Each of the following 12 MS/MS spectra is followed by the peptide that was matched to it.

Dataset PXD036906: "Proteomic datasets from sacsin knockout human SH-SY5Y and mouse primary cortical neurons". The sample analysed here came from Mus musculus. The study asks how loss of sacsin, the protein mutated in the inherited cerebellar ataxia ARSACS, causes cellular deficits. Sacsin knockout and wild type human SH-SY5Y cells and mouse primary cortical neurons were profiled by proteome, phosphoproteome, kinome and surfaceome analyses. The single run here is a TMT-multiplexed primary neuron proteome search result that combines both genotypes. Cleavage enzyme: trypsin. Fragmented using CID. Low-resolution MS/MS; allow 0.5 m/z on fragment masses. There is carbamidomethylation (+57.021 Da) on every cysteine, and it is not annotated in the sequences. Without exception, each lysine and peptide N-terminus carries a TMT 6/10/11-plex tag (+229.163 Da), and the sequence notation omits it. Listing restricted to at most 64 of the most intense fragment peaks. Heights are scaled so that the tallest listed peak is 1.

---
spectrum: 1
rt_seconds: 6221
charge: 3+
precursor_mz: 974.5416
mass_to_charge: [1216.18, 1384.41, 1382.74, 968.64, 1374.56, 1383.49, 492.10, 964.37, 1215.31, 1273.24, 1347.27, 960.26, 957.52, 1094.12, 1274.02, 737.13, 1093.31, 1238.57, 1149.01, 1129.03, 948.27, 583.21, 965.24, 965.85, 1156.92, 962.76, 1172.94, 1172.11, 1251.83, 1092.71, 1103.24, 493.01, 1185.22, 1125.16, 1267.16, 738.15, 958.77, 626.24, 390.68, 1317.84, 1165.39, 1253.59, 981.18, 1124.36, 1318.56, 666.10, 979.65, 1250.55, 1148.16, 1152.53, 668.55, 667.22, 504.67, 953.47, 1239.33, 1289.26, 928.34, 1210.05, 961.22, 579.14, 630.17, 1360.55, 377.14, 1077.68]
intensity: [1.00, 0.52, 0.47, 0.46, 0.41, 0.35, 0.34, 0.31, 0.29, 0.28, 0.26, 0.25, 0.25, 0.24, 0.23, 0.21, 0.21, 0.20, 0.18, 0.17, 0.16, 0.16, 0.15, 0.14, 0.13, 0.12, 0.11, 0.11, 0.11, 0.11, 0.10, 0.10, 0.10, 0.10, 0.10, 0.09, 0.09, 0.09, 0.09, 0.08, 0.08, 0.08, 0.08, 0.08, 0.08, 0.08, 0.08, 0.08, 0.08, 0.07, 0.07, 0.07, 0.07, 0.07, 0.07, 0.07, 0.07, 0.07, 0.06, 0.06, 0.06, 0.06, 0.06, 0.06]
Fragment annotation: {"y6": 626.24, "y9 +PIQ": 964.37, "y20^2": 1093.31, "y21^2 +A": 1129.03, "y22^2 +S": 1172.11, "y23^2 +S": 1215.31, "y24^2 +D": 1273.24, "b1 +F": 377.14, "b2 +D": 492.10, "b3 +S": 579.14, "b4 +S": 666.10, "b5 +A": 737.13, "b7 +PF": 981.18, "b9 +LA": 1165.39, "b16^2": 979.65, "b19^2 +PIQ": 1149.01, "b21^2 +PI": 1253.59, "b22^2 +A": 1289.26, "b23^2 +G": 1317.84, "b24^2 +L": 1374.56, "y11-17": 1250.55, "precursor-18^3": 968.64, "b2 M+1": 493.01, "b5 M+1": 738.15, "y9 M+1": 965.24}
Match: FDSSAPFLASTSTLFRPIQPIAGLR
ID confidence: 99%
Other possibilities: none
PTMs: only the fixed ones | Error: +0.5 ppm | Species: Mus musculus | Stretches of unproven order: P6-F7, L8-A9, S10-R16, P17-Q19, P20-I21

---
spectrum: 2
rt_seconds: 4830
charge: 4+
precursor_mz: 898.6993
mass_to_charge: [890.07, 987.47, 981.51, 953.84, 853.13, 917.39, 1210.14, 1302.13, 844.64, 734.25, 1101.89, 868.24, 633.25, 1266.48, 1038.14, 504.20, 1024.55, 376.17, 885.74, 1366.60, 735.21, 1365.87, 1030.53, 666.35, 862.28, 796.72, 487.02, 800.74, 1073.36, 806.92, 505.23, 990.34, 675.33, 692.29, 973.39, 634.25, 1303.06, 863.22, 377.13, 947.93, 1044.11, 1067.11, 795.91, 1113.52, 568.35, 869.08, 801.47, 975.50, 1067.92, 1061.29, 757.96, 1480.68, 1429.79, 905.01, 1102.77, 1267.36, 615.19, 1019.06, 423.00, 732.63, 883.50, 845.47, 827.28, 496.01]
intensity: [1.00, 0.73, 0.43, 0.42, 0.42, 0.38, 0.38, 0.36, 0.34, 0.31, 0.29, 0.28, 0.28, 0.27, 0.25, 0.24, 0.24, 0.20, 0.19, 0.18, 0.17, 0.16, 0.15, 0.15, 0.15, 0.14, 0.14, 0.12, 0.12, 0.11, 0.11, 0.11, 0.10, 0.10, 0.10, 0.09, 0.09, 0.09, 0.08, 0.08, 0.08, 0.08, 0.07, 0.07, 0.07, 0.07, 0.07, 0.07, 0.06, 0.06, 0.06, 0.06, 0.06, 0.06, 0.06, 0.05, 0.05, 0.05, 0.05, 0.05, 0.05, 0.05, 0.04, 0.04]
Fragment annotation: {"y1 +K": 376.17, "y2 +Q": 504.20, "y3 +E": 633.25, "y4 +T": 734.25, "y5 +Q": 862.28, "y6 +Q": 990.34, "b10^2": 675.33, "b12^2 +NQ": 796.72, "b13^2 +L": 853.13, "b14^2 +Q": 917.39, "b17^2 +QLQ": 1101.89, "b20^2 +SEL": 1266.48, "b22^2 +AQ": 1365.87, "b23^2 +Q": 1429.79, "y3-18": 615.19, "y6-17": 973.39, "y2 M+1": 505.23, "y3 M+1": 634.25, "y4 M+1": 735.21, "y5 M+1": 863.22}
Match: TYHDLCDGSANQLQQLQSELAQQTEQK
ID confidence: 99%
Other possibilities: none
PTMs: only the fixed ones | Error: +0.1 ppm | Species: Mus musculus | Stretches of unproven order: T1-A10, N11-Q12, Q15-Q17, S18-L20

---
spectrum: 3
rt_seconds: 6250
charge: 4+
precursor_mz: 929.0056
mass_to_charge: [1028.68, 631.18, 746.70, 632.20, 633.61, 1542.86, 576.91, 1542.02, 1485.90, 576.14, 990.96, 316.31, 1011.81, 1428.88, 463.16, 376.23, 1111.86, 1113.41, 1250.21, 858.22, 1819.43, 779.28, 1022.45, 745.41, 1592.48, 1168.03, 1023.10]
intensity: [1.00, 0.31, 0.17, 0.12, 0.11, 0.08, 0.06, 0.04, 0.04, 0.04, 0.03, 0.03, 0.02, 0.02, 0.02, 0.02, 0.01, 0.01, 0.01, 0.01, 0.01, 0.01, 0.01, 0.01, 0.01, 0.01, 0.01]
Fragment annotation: {"y2 +SK": 463.16, "y4 +PA": 631.18, "y4^2": 316.31, "b8^2": 576.14, "b9^2 +N": 633.61, "b16^2": 1011.81, "b25^2": 1542.02, "b11^2 or y11^2": 746.70, "y4 M+1": 632.20}
Match: RVYGSFLVNPEPGYNVSLLYDLENLPASK
ID confidence: 90%
Other possibilities: none
PTMs: only the fixed ones | Error: +0.4 ppm | Species: Mus musculus | Stretches of unproven order: R1-V8, P10-V16, S17-L25, P26-A27, S28-K29

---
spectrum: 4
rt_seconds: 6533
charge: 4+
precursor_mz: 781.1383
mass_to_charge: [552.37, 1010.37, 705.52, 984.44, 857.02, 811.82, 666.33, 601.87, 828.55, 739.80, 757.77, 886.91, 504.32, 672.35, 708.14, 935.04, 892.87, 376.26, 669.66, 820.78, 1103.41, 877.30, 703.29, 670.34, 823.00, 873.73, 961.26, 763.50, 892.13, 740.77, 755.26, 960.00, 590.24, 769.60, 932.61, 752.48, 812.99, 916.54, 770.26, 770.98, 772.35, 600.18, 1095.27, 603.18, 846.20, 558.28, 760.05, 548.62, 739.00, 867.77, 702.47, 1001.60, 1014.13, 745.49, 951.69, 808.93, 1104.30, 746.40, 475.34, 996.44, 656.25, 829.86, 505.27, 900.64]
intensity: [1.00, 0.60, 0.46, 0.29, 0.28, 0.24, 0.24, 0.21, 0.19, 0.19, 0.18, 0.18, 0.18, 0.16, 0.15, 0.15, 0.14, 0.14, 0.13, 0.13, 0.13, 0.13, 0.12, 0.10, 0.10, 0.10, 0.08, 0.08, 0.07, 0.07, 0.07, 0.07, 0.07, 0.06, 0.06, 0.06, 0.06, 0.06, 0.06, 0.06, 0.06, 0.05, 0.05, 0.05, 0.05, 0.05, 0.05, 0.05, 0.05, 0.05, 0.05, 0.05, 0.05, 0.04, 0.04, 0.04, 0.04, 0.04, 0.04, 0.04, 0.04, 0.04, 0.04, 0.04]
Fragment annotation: {"y1 +K": 376.26, "y2 +Q": 504.32, "y7": 1103.41, "y7^2": 552.37, "y8^2 +V": 601.87, "y9^2 +E": 666.33, "y10^2 +F": 739.80, "y12^2 +FS": 857.02, "y13^2 +A": 892.87, "y15^2 +NE": 1014.13, "b3 +NTL": 558.28, "b4 +N": 672.35, "b6 +PY": 932.61, "b10^2": 705.52, "b15^2": 1010.37, "y5-18": 828.55, "b5-17": 752.48, "b13-18^2": 886.91, "y2 M+1": 505.27, "y7 M+1": 1104.30}
Match: NTLNPYYNEAFSFEVPCDQVQK
ID confidence: 99%
Other possibilities: none
PTMs: only the fixed ones | Error: -0.9 ppm | Species: Mus musculus | Stretches of unproven order: N1-L3, P5-Y6, N8-E9, F11-S12, P16-V20

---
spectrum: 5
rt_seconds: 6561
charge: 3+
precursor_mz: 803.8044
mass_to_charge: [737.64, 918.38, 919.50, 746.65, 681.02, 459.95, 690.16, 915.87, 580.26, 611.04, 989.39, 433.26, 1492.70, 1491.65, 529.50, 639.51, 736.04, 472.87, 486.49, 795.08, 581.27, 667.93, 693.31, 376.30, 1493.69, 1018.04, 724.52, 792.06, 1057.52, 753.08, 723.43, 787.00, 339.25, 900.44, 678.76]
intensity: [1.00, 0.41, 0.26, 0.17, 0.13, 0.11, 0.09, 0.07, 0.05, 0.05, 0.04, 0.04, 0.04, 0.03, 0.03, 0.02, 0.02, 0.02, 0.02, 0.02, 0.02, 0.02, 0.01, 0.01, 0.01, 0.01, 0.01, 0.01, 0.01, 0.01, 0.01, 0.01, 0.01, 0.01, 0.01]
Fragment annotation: {"y2 +GK": 433.26, "y3 +F": 580.26, "y6 +PQI": 918.38, "y6^2": 459.95, "b8^2": 529.50, "b9^2 +Y": 611.04, "b10^2 +G": 639.51, "b11^2 +T": 690.16, "b12 +I": 1491.65, "b12^2": 746.65, "b15^2 +PQI": 915.87, "b16^2 +F": 989.39, "b11-18^2": 681.02, "b12-18^2": 737.64, "y3 M+1": 581.27, "y6 M+1": 919.50}
Match: GLMTLQALYGTIPQIFGK
ID confidence: 90%
Other possibilities: none
PTMs: only the fixed ones | Error: +0.3 ppm | Species: Mus musculus | Stretches of unproven order: G1-L8, P13-I15, G17-K18

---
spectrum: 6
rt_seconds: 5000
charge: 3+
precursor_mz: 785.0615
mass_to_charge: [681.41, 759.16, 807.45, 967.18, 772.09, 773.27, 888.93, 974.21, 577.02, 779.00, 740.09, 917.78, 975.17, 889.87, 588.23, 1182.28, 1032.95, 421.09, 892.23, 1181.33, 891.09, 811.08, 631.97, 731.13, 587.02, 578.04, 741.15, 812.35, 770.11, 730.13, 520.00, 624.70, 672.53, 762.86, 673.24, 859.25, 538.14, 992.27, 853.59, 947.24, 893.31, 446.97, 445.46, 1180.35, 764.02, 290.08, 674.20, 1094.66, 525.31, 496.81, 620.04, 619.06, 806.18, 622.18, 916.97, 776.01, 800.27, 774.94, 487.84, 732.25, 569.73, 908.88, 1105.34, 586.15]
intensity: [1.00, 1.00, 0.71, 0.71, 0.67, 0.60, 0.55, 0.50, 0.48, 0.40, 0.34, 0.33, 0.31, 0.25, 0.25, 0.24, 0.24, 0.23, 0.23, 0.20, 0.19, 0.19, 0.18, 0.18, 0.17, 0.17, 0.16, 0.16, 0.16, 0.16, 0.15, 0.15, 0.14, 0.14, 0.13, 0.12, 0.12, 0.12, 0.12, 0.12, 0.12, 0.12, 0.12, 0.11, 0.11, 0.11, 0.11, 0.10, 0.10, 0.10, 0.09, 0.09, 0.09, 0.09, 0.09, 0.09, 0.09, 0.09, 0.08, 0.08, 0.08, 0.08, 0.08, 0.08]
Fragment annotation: {"y2 +DR": 290.08, "y3 +M": 421.09, "y4 +V": 520.00, "y5 +G": 577.02, "y6 +Y": 740.09, "y7 +A": 811.08, "y8 +Y": 974.21, "y14^2": 731.13, "b4": 588.23, "b6 +AF": 806.18, "b8 +SV": 992.27, "b14^2": 772.09, "b15^2 +A": 807.45, "b16^2 +Y": 888.93, "b17^2 +G": 917.78, "b18^2 +V": 967.18, "b14-18^2": 762.86, "y13^2 or b13-18^2": 681.41, "precursor-18^3": 779.00, "y5 M+1": 578.04, "y6 M+1": 741.15, "y8 M+1": 975.17}
Match: ISGTAFSVGSGSVYAYGVMDR
ID confidence: 99%
Other possibilities: none
PTMs: only the fixed ones | Error: +0.2 ppm | Species: Mus musculus | Stretches of unproven order: I1-T4, A5-F6, G9-V13, D20-R21

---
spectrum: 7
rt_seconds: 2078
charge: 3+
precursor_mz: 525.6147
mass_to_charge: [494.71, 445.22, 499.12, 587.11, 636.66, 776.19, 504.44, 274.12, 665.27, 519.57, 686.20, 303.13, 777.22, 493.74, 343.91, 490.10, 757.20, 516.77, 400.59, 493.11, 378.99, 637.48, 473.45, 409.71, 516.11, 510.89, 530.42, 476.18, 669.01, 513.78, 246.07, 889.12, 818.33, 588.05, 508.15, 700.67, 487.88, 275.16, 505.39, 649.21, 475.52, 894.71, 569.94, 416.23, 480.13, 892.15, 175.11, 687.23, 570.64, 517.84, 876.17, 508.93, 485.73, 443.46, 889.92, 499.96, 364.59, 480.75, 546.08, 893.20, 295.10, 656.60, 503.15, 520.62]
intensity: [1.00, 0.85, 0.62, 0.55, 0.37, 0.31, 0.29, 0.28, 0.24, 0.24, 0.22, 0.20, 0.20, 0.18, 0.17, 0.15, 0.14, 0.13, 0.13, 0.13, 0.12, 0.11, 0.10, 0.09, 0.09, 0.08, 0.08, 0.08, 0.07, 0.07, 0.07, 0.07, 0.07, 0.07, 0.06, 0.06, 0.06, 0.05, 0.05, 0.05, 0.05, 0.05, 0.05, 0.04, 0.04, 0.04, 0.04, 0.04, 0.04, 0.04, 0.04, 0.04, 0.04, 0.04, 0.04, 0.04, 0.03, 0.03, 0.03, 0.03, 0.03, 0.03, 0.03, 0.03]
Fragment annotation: {"y1 +R": 175.11, "y2 +A": 246.07, "y3 +G": 303.13, "y4 +L": 416.23, "y6 +GN": 587.11, "y7 +V": 686.20, "y8 +A": 757.20, "y8^2": 378.99, "b5": 818.33, "b5^2": 409.71, "b6 +A": 889.12, "b6^2": 445.22, "b7^2 +V": 494.71, "b10^2 +GNL": 636.66, "b11^2 +G": 665.27, "b1 or y7^2": 343.91, "precursor-18^3": 519.57, "y6 M+1": 588.05, "b6 M+1": 889.92}
Match: NQQSMAVGNLGAR
ID confidence: 99%
Other possibilities: none
PTMs: only the fixed ones | Error: +1.6 ppm | Species: Mus musculus | Stretches of unproven order: N1-M5, G8-N9

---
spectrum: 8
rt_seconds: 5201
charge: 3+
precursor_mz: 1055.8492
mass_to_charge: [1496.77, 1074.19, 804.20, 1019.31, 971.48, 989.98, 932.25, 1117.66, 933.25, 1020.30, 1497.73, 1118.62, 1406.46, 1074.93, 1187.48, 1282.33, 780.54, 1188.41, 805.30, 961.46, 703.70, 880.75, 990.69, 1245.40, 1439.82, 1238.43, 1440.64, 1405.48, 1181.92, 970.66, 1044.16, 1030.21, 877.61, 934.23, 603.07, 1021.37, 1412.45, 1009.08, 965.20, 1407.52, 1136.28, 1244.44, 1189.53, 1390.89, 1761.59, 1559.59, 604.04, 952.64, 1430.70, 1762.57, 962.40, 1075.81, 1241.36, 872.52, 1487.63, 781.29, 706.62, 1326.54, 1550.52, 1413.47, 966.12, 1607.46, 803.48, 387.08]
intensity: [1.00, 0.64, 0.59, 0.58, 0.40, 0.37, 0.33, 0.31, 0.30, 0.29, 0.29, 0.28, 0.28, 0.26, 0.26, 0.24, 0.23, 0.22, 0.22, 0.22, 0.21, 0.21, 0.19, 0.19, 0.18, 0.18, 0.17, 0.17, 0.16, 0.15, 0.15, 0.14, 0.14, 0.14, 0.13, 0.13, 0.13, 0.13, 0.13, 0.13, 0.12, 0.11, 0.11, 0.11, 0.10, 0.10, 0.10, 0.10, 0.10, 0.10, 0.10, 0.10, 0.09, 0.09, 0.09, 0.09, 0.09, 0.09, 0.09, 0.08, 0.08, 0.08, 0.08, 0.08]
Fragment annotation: {"y3 +VIR": 387.08, "y5 +SE": 603.07, "y10": 1136.28, "y13 +PAT": 1405.48, "y17^2": 877.61, "y19^2 +PA": 961.46, "y20^2 +G": 989.98, "y22^2 +PA": 1074.19, "y23^2 +S": 1117.66, "y25^2 +GA": 1181.92, "y26^2 +L": 1238.43, "b7": 932.25, "b8 +S": 1019.31, "b10 +PA": 1187.48, "b11 +G": 1244.44, "b13 +PA": 1412.45, "b14 +F": 1559.59, "b17^2 +GGS": 880.75, "b19^2 +PA": 965.20, "b25^2": 1282.33, "b28^2 +SEV": 1439.82, "b28-18^2": 1430.70, "b5 or y16^2": 804.20, "b8 M+1": 1020.30, "b10 M+1": 1188.41, "b13 M+1": 1413.47}
Match: NPYSLGASPAGPAFGGSPATSMEDASEVIR
ID confidence: 90%
Other possibilities: none
PTMs: only the fixed ones | Error: -0.9 ppm | Species: Mus musculus | Stretches of unproven order: N1-S4, G6-A7, P9-A10, P12-A13, G15-S17, P18-A19, S21-A25, S26-E27, I29-R30

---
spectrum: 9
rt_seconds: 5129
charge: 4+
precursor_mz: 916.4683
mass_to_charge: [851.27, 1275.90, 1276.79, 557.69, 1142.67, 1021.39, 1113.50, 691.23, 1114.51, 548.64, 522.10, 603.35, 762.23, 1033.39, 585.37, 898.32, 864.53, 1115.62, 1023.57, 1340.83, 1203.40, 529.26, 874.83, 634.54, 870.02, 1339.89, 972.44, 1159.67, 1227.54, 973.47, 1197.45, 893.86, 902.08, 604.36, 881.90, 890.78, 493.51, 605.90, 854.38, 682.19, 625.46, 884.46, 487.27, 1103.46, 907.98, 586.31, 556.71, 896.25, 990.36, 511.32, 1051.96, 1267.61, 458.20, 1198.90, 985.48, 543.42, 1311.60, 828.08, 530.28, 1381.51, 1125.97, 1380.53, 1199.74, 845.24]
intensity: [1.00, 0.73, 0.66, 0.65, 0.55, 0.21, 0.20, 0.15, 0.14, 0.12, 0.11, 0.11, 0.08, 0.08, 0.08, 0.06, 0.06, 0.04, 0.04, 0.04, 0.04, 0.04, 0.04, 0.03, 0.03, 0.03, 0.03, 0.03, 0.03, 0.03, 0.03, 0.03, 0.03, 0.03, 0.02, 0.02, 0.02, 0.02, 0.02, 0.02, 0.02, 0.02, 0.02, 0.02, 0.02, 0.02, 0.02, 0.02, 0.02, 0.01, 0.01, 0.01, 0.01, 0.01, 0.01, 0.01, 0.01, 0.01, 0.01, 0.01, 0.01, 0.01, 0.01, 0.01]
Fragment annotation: {"y28^2": 1275.90, "y30^2 +GA": 1339.89, "b4": 603.35, "b7 +PPG": 854.38, "b9^2 +MG": 522.10, "b10 +A": 1113.50, "b13^2 +PGI": 691.23, "b4-18": 585.37, "y28^3 or y18^2": 851.27, "b4-18 M+1": 586.31, "b4 M+1": 604.36, "b10 M+1": 1114.51}
Match: QSGTPPGMGAPGIPGASIVGGAGGREPSTTSGGGQLNR
ID confidence: 90%
Other possibilities: none
PTMs: only the fixed ones | Error: +0.2 ppm | Species: Mus musculus | Stretches of unproven order: Q1-T4, P5-G7, P11-I13, P14-R38

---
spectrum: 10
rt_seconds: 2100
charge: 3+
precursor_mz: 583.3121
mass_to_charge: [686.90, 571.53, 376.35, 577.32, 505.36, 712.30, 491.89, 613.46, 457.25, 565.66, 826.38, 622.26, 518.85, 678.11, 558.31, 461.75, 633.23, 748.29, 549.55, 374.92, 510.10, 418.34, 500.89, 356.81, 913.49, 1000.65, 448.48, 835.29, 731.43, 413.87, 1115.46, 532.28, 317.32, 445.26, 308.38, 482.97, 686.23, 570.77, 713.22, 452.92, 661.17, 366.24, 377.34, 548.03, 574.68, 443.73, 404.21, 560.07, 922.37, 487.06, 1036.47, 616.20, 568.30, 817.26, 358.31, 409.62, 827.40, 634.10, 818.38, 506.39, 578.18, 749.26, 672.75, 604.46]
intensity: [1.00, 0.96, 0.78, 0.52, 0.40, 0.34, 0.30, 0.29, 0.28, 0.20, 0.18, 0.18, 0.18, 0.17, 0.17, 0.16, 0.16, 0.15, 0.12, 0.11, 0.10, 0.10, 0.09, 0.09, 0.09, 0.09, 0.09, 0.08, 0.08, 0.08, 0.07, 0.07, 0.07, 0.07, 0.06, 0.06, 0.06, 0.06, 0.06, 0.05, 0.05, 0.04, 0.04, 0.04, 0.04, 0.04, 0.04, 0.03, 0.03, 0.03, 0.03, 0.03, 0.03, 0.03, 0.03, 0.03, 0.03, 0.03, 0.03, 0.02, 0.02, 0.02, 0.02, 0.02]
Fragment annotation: {"y1 +K": 376.35, "y2 +E": 505.36, "y3 +Q": 633.23, "y4 +D": 748.29, "y4^2": 374.92, "y5 +S": 835.29, "y5^2": 418.34, "y6 +S": 922.37, "y6^2": 461.75, "y7 +N": 1036.47, "y7^2": 518.85, "y8^2 +V": 568.30, "b2 +QS": 445.26, "b5 +PAV": 712.30, "b5^2": 356.81, "b6 +N": 826.38, "b6^2": 413.87, "b7 +S": 913.49, "b7^2": 457.25, "b8 +S": 1000.65, "b8^2": 500.89, "b9 +D": 1115.46, "b9^2": 558.31, "b10^2 +Q": 622.26, "b11^2 +E": 686.90, "b7-18^2": 448.48, "b8-18^2": 491.89, "b4 or b10-18^2": 613.46, "precursor-18^3": 577.32, "y1 M+1": 377.34, "y2 M+1": 506.39, "y3 M+1": 634.10, "b5 M+1": 713.22, "y4 M+1": 749.26, "b6 M+1": 827.40}
Match: QSPAVNSSDQEK
ID confidence: 99%
Other possibilities: none
PTMs: only the fixed ones | Error: -0.5 ppm | Species: Mus musculus | Stretches of unproven order: Q1-S2, P3-A4

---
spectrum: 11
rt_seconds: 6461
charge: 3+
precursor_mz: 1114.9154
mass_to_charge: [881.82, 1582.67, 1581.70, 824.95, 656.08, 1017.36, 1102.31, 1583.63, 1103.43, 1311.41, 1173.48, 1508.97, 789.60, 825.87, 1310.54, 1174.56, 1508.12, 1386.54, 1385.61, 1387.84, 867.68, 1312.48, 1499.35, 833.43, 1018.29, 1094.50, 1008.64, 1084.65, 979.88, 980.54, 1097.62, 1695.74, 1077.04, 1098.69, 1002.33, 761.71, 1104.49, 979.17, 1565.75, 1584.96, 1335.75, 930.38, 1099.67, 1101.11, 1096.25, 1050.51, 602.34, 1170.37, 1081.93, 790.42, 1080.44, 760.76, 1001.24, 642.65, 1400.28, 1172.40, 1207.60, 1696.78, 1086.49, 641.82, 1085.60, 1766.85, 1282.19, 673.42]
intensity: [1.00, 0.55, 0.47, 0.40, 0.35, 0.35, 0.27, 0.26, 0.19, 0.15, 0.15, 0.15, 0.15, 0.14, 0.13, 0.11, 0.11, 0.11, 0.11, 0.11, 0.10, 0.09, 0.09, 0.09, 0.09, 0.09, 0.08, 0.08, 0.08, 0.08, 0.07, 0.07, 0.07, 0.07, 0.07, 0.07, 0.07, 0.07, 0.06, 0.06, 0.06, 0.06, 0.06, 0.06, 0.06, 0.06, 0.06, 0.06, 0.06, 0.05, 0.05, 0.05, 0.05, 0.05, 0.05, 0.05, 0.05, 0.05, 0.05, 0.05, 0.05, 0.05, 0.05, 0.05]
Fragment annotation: {"y9": 1001.24, "y13": 1385.61, "y15 +PV": 1581.70, "y20^2": 1017.36, "b4": 602.34, "b5 +A": 673.42, "b7 +QE": 930.38, "b9 +GD": 1102.31, "b10 +A": 1173.48, "b11 +H": 1310.54, "b11^2": 656.08, "b13^2 +PL": 760.76, "b14^2 +G": 789.60, "b15^2 +A": 824.95, "b16^2 +L": 881.82, "b18^2 +PV": 979.88, "b28^2": 1508.12, "b30^2 +PG": 1584.96, "b9 M+1": 1103.43, "b10 M+1": 1174.56, "y13 M+1": 1386.54, "y15 M+1": 1582.67}
Match: MAVAAQEGDAHPLGALPVGTLINNVESEPGR
ID confidence: 90%
Other possibilities: none
PTMs: only the fixed ones | Error: +0.1 ppm | Species: Mus musculus | Stretches of unproven order: M1-A4, Q6-E7, G8-D9, P12-L13, P17-V18, G19-I22, N23-E28, P29-G30

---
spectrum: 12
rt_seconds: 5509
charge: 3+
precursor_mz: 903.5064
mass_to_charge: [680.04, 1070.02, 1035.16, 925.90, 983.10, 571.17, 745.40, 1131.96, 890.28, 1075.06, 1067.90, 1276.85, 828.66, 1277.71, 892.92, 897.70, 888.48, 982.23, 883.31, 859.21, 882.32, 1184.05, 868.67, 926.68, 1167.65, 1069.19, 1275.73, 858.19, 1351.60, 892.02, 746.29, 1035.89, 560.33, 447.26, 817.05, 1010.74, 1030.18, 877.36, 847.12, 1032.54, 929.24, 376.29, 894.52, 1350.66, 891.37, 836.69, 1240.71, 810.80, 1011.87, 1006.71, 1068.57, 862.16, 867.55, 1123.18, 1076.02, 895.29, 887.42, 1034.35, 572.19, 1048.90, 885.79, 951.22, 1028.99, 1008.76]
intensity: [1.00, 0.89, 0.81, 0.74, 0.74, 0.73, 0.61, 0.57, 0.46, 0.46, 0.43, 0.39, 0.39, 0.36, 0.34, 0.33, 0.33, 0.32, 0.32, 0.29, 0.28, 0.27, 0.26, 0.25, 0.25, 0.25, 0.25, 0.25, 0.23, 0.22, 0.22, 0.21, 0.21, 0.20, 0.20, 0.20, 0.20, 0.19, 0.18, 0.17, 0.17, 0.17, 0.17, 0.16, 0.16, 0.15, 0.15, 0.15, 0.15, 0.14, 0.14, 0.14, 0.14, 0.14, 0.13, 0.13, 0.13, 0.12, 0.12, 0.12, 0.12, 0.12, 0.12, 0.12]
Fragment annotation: {"y1 +K": 376.29, "y2 +A": 447.26, "y3 +L": 560.33, "y5 +GQ": 745.40, "y10": 1350.66, "y14^2": 1070.02, "y16^2 +ID": 1184.05, "b3 +IID": 571.17, "b7^2": 680.04, "b9^2 +CN": 817.05, "b10^2 +F": 890.28, "b11^2 +A": 925.90, "b14^2 +LGQ": 1075.06, "b15^2 +L": 1131.96, "precursor-18^3": 897.70, "b3 M+1": 572.19, "y5 M+1": 746.29}
Match: IIDWKEDCNFALGQLAK
ID confidence: 99%
Other possibilities: none
PTMs: only the fixed ones | Error: -0.1 ppm | Species: Mus musculus | Stretches of unproven order: I2-D3, W4-D7, C8-N9, G13-Q14